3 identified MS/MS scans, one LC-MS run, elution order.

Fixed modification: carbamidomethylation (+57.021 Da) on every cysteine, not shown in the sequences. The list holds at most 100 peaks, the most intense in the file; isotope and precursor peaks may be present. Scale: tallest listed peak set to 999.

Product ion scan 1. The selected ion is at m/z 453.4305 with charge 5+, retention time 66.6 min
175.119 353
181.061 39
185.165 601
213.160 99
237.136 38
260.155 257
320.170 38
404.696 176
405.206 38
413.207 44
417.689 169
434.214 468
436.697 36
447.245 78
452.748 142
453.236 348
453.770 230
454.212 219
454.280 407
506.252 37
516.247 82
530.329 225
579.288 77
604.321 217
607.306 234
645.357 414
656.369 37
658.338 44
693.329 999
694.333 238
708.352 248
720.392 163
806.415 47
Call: YRNIGICAHVDAGKTTTTER 99%
Calculated monoisotopic mass: 2262.1175 Da; Protein match: Elongation factor G 1 (fusA, Q88QN8); Residues whose order the peaks leave open: Y1-R2, I4-G5, C7-A8, H9-A12, G13-K14, T18-E19
Fragment ions: 175.119 is y(1), 320.170 is b(2), 405.206 is y(3), 434.214 is b(3), 447.245 is y(8)^2, 506.252 is y(4), 516.247 is y(14)^3, 604.321 is b(5), 607.306 is y(5), 658.338 is y(12)^2, 708.352 is y(6)

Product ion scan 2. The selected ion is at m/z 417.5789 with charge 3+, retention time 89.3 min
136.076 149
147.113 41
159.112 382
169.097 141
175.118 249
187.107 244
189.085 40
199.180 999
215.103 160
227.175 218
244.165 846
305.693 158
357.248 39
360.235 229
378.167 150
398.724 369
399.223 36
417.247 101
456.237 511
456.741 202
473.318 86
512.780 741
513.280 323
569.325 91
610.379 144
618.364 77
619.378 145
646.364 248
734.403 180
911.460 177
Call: LLIDADHLGKR 99%
Calculated monoisotopic mass: 1249.7143 Da; Protein match: 3-mercaptopyruvate sulfurtransferase (sseA, Q88CR2); Residues whose order the peaks leave open: A5-D6, G9-K10
Fragment ions: 175.118 is y(1), 199.180 is a(2), 227.175 is b(2), 305.693 is y(5)^2, 360.235 is y(3), 398.724 is y(7)^2, 399.223 is y(7)^2 isotope, 456.237 is y(8)^2, 456.741 is y(8)^2 isotope, 473.318 is y(4), 512.780 is y(9)^2, 513.280 is y(9)^2 isotope, 569.325 is y(10)^2, 610.379 is y(5), 911.460 is y(8)
Likely co-fragmented peptide: VDYVIPK [z=2] - 147.113 is y(1), 215.103 is b(2), 244.165 is y(2), 357.248 is y(3), 378.167 is b(3), 619.378 is y(5), 734.403 is y(6)

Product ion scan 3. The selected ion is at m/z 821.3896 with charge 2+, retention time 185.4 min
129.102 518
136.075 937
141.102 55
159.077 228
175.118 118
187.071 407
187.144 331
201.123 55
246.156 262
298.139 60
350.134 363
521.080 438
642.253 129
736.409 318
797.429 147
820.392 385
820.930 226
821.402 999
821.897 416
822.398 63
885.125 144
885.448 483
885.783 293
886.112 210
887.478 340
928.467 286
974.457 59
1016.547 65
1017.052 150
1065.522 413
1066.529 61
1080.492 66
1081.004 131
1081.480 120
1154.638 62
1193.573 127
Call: ADYVQHMFAYLRQ 90%
Calculated monoisotopic mass: 1640.7769 Da; Protein match: DUF1993 domain-containing protein (PP_5531, A0A140FW85); Residues whose order the peaks leave open: A1-D2, F8-Q13
Fragment ions: 136.075 is Y immonium, 159.077 is a(2), 187.071 is b(2), 350.134 is b(3), 797.429 is y(6), 928.467 is y(7), 1065.522 is y(8), 1066.529 is y(8) isotope, 1193.573 is y(9)

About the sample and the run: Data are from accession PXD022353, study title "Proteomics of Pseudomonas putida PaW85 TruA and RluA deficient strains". The origin of the sample is Pseudomonas putida KT2440. Conditions of this sample: strain: PaW85 (KT2440 isogenic); material: whole cells; genotype: wild type; medium: M9 glucose + casamino acids; time: mid-log phase. The enzyme used for digestion was trypsin. Instrument: LTQ Orbitrap XL.